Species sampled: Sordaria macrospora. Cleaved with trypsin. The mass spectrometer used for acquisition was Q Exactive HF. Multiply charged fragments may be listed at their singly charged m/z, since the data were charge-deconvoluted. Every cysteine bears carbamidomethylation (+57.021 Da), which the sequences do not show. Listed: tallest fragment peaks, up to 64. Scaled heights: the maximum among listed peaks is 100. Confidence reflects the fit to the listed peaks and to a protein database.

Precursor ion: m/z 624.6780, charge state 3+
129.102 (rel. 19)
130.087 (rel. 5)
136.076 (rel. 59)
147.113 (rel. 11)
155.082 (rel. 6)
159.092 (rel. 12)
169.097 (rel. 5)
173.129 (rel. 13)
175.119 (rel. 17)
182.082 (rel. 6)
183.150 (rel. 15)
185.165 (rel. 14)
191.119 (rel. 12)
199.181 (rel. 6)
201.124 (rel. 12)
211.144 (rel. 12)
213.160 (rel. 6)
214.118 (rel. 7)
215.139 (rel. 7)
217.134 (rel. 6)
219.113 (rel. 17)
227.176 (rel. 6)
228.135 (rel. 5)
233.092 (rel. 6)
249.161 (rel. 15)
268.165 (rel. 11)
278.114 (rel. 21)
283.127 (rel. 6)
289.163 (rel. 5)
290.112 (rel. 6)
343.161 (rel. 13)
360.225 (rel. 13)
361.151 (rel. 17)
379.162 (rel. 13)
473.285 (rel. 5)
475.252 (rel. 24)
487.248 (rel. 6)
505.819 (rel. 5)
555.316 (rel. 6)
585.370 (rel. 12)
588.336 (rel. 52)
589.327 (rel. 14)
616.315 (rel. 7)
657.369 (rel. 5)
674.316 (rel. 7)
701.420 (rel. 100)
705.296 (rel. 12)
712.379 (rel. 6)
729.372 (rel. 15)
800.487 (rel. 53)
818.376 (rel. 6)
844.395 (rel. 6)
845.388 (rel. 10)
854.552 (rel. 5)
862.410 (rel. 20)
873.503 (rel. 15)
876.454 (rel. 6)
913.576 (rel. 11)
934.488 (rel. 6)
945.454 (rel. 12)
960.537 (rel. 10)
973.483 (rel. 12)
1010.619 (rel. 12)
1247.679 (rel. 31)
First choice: YNTVGGVNGPLVILDNVK (confidence 99%)
PTMs: none | Molecular formula: C84H138N22O26 | Error: -1.6 ppm | Intensity explained: 65% | Backbone bonds with an ion: 10 of 17 | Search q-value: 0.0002 | Order not fixed by the main ion series: Y1-N2, V4-G9, N16-V17
Interpreted peaks: y1-H2O (129.102), y1-NH3 (130.087), imm(Y) (136.076), y1 (147.113), internal GP (155.082), internal TV-CO (173.129), internal PL-CO (183.150), internal LV-CO (185.165), internal IL-CO (199.181), internal TV (201.124), internal PL (211.144), internal LV (213.160), internal VN (214.118), internal IL (227.176), internal GPL (268.165), b2 (278.114), internal LDN (343.161), y3 (360.225), b3-H2O (361.151), b3 (379.162), y4 (475.252), y9^2+ (505.819), y5 (588.336), b7-NH3 (674.316), y6 (701.420), y7 (800.487), b9-H2O (844.395), b9-NH3 (845.388), b9 (862.410), y8 (913.576), y9 (1010.619)